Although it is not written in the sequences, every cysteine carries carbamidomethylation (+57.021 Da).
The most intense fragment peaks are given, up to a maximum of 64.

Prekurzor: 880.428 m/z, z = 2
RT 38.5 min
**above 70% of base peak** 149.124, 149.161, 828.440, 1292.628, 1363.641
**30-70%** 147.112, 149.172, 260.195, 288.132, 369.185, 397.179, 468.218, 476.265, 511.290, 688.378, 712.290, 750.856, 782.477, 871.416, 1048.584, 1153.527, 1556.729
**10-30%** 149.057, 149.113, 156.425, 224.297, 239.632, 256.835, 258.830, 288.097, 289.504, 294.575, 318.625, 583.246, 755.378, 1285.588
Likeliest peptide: STAHADEKEALMSELK
Conf.: 0.99
Mods: none; Theoretical neutral mass: 1758.8458 Da; Explained intensity: 40%
Ion assignments:
147.112 y1
260.195 y2
369.185 a4
397.179 b4
468.218 b5
476.265 y4
583.246 b6
712.290 b7
750.856 y13++
871.416 parent-H2O++
1048.584 y9
1153.527 b11
1292.628 y11

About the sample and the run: The analysed material came from Homo sapiens. Conditions of this sample: material: retinal pigment epithelium, organelle-enriched fraction; clinical group: no AMD (Minnesota Grading System stage 1). Protease used: trypsin. Instrument = Orbitrap Fusion Lumos.